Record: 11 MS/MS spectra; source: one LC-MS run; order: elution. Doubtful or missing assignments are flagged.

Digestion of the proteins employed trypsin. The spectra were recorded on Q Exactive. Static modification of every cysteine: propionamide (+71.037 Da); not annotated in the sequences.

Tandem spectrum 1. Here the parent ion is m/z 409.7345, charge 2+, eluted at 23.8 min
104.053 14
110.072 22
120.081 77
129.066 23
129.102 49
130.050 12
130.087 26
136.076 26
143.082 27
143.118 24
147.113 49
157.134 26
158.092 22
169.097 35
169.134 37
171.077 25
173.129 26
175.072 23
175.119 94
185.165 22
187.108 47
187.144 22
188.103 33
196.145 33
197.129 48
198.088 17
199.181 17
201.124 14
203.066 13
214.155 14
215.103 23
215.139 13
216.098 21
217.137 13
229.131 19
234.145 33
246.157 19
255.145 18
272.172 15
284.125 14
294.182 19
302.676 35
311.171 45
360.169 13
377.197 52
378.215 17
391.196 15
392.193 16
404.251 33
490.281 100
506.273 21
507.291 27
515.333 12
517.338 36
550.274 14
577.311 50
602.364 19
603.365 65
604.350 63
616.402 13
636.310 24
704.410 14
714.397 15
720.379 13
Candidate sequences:
- NTLLMAR (prob. 90%)
Annotated peaks:
490.281  y4+
175.119  y1+
603.365  y5+
377.197  y3+
311.171  b3-H2O+
188.103  a2+
158.092  y1-NH3+
216.098  b2+
246.157  y2+
229.131  y2-NH3+
198.088  b2-H2O+
704.410  y6+
104.053  imm. M
360.169  y3-NH3+

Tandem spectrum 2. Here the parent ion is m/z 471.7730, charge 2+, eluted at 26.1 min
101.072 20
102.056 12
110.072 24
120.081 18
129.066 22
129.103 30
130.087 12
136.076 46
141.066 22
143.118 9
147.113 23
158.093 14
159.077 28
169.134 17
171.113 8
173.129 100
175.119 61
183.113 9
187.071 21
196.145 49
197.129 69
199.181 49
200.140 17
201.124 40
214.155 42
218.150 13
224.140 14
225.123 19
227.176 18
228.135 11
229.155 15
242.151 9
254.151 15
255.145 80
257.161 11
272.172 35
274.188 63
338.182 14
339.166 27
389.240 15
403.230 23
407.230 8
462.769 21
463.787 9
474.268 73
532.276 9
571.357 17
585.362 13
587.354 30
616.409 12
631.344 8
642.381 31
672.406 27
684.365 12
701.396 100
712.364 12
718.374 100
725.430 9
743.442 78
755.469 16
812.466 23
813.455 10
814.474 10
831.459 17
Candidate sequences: unassigned

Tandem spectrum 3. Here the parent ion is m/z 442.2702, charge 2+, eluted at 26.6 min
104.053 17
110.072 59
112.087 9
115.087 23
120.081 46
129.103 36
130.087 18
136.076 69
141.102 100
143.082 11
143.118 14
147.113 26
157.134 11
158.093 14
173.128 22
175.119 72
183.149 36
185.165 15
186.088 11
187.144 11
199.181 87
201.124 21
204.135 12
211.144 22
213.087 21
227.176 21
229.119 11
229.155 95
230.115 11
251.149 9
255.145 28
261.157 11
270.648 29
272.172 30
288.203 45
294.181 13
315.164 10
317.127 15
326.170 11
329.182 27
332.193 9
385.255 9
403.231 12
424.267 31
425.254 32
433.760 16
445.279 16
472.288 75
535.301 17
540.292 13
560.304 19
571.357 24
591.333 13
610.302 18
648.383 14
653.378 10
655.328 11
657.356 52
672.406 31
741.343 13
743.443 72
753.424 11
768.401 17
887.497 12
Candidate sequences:
- ILPDLQGK (prob. 90%)
Annotated peaks:
199.181  a2+
657.356  y6+
129.103  y1-H2O+
329.182  y6++
147.113  y1+
227.176  b2+
560.304  y5+
130.087  y1-NH3+
445.279  y4+
204.135  y2+
315.164  y3-NH3+
332.193  y3+

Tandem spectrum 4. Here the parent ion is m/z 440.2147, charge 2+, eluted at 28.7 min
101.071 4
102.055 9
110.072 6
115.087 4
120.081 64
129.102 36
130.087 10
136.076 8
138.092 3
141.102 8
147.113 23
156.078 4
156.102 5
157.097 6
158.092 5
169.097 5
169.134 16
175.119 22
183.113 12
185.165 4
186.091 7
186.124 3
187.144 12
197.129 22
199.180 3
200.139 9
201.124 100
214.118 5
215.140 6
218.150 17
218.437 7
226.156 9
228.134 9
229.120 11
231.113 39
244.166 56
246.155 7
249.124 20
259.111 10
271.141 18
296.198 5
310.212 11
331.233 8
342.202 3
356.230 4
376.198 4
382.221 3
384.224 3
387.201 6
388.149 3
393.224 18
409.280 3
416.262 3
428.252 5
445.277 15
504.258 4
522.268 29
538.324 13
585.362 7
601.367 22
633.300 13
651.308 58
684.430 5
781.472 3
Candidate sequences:
- DLEEFAR (prob. 85%)
Annotated peaks:
201.124  a2+
120.081  imm. F
651.308  y5+
522.268  y4+
175.119  y1+
393.224  y3+
633.300  y5-H2O+
229.120  b2+
102.055  imm. E
246.155  y2+
158.092  y1-NH3+
376.198  y3-NH3+
504.258  y4-H2O+
Likely also present: VPVLIDPK/2 at m/z 440.78, with y1+ 147.113, b2+ 197.129, y2+ 244.166, b3+ 296.198, b4+ 409.280, y5+ 585.362, y6+ 684.430

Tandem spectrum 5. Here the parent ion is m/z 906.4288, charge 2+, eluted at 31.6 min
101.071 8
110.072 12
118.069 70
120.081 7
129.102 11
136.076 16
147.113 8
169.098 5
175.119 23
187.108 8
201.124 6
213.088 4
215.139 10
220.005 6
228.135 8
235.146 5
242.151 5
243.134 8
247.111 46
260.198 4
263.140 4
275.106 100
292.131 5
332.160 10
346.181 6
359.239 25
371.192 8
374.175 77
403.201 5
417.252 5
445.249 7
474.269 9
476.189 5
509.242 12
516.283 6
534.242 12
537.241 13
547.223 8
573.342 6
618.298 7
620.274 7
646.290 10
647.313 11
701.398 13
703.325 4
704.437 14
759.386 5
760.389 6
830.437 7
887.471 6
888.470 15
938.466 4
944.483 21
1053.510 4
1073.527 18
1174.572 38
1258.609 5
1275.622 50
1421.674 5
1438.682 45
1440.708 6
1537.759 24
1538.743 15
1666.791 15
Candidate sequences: no peptide assigned

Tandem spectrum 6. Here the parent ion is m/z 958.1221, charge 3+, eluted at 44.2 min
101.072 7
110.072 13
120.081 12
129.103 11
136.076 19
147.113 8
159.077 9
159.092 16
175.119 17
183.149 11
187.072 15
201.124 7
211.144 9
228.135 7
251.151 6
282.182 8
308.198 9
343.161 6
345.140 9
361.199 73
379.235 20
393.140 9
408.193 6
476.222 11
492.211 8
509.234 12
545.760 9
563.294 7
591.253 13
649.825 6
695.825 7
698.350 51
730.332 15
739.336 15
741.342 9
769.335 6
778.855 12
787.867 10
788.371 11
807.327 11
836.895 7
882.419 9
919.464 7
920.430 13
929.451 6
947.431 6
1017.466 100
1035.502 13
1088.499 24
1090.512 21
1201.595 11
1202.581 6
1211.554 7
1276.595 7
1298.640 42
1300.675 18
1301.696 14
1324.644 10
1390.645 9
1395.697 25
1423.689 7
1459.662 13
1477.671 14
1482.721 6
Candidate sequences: none found

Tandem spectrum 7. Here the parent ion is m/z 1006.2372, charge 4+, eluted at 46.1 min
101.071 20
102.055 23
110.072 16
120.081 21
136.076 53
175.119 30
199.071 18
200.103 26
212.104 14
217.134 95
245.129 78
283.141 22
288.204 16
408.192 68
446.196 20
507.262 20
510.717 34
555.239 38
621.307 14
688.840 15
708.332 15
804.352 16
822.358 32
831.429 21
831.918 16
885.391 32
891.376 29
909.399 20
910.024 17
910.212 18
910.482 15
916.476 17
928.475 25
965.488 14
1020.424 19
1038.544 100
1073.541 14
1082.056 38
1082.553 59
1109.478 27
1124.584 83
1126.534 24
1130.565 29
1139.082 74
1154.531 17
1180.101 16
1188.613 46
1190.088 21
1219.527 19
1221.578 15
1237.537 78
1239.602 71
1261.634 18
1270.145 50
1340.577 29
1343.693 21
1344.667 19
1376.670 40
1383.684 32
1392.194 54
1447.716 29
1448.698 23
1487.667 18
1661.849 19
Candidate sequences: no confident match

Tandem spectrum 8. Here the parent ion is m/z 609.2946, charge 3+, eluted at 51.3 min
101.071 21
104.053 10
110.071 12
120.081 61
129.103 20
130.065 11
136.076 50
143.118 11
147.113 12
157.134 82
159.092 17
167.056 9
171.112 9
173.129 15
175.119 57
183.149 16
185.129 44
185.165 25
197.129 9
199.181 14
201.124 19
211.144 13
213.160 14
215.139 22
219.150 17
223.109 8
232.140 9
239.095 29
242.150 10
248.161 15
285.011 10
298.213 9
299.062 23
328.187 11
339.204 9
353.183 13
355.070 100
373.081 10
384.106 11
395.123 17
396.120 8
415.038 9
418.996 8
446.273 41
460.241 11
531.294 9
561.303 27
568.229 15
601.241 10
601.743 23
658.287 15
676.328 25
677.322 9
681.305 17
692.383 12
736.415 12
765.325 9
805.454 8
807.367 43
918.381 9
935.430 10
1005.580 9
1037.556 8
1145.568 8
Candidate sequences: no reliable match

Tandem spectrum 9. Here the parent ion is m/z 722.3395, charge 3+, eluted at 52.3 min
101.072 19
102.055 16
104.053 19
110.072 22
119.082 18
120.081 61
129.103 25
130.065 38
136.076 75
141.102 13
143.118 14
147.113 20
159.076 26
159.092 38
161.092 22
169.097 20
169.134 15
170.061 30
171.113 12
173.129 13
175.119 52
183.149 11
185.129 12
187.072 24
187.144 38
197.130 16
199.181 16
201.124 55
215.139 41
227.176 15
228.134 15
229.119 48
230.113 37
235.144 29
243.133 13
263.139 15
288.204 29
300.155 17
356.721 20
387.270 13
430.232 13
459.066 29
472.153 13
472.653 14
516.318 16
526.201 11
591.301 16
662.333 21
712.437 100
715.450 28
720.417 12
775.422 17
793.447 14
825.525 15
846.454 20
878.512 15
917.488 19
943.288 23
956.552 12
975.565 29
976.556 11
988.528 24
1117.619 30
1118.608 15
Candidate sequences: unidentified

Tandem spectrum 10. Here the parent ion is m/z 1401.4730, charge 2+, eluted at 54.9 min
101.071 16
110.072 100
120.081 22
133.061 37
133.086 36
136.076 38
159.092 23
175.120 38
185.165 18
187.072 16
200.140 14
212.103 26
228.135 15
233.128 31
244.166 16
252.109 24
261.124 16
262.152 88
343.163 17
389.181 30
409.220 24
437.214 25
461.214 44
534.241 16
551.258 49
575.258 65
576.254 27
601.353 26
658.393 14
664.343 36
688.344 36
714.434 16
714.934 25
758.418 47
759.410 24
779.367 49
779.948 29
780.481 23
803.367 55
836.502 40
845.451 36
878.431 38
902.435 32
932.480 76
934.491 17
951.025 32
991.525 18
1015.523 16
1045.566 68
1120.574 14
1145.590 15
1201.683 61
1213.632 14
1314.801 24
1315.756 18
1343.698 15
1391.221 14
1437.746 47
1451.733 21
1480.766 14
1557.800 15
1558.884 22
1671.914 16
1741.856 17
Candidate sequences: no confident match

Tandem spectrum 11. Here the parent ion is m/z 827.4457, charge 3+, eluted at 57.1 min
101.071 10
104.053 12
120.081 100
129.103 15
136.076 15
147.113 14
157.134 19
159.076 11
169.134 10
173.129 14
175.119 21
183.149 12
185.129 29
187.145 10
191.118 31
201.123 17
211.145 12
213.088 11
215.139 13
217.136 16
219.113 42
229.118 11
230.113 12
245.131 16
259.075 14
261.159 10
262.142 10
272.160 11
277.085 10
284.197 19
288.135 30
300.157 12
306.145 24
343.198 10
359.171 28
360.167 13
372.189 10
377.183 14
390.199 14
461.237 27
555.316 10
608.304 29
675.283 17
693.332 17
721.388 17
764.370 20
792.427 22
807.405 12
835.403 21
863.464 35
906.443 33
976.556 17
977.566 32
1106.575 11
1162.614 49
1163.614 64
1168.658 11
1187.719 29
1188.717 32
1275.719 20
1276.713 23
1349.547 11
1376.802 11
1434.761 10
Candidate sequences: not identified